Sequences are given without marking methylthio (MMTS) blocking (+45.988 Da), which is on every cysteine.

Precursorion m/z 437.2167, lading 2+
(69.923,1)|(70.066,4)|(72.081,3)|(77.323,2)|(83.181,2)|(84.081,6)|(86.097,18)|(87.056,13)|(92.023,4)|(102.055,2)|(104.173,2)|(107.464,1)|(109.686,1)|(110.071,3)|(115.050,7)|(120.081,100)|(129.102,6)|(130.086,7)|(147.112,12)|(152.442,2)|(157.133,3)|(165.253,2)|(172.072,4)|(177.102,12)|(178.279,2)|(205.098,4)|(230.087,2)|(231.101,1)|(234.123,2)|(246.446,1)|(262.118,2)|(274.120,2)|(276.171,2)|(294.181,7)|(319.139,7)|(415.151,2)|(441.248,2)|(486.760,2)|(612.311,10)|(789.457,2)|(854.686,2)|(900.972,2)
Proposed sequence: GGFGNFFK, probability 0.99
PTMs: none; Formula: C43H56N10O10; Bond coverage: 6 of 7; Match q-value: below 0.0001; Source protein: Uncharacterized protein LOC103511713 (LOC103511713, A0A3Q0IYB8); Protein's organism: Diaphorina citri; Precursor neutral mass: 872.419 Da
Peaks accounted for: 84.08 = Imm-K-NH3; 87.06 = a2; 115.05 = b2; 120.08 = Imm-F; 129.10 = y1-H2O; 130.09 = y1-NH3; 147.11 = y1; 172.07 = int(GN); 177.10 = int(GF-CO); 205.10 = int(GF); 234.12 = a3; 262.12 = b3; 276.17 = y2-H2O; 294.18 = y2; 319.14 = b4; 441.25 = y3; 612.31 = y5

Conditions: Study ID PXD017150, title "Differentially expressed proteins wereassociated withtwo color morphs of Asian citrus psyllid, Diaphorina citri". The biological source of the sample is Diaphorina citri. Whole psyllids cryoground, TCA/acetone precipitation, urea/TEAB resuspension, DTT reduction, MMTS alkylation, trypsin digestion, MCX SPE cleanup; LC-MS/MS on a Q Exactive. Protein digestion was performed with trypsin. Instrument of acquisition: Q Exactive.